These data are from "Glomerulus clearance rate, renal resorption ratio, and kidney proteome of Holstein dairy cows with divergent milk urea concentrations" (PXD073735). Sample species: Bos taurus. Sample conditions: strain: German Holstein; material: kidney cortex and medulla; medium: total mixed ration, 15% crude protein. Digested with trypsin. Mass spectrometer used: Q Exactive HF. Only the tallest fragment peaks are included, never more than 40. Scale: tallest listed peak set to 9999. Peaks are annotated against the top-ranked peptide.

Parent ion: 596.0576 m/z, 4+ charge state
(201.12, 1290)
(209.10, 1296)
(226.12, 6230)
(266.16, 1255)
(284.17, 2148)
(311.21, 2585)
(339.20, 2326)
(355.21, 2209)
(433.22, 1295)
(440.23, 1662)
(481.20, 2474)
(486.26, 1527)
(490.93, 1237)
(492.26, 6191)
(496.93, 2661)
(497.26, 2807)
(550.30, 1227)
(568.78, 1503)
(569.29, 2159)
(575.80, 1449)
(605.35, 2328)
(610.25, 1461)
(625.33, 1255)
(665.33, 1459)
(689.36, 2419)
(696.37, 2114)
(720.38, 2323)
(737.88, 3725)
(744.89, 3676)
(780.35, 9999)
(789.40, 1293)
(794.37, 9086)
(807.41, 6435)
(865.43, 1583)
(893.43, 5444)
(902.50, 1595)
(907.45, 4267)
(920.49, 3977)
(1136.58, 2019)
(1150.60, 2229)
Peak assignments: no assignments
Plausible peptides: none found